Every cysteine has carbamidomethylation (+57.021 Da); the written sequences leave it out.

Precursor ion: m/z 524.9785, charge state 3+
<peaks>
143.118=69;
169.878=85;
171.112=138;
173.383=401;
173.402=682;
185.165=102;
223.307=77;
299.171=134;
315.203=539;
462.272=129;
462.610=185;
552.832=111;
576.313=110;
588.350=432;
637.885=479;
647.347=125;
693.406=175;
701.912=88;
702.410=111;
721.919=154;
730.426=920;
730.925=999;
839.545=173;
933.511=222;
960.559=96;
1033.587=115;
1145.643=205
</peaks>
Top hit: IGQVAAGHGVIAAIPAK (99%)
Modified residues: none | Formula: C71H121N21O19 | Calculated monoisotopic mass: 1571.9148 Da | Species: Ferrimicrobium acidiphilum | Order not shown by the fragments: A6-H8, G9-A13, P15-K17
Labelled peaks: 730.925 y16++ isotope, 730.426 y16++, 315.203 y3, 637.885 y14++, 588.350 y13++, 1145.643 b13, 693.406 y15-NH3++, 839.545 y9, 721.919 y16-NH3++, 171.112 b2, 299.171 b3, 702.410 y15++ isotope, 552.832 y12++, 701.912 y15++, 143.118 a2

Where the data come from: Sample organism: Ferrimicrobium acidiphilum DSM 19497. Sample details: run type: fraction series; strain: DSM 19497; material: cells; fraction: basic reverse phase fraction 11. The peptides come from proteins digested with trypsin. Precursors were fragmented using HCD; instrument: Orbitrap Fusion.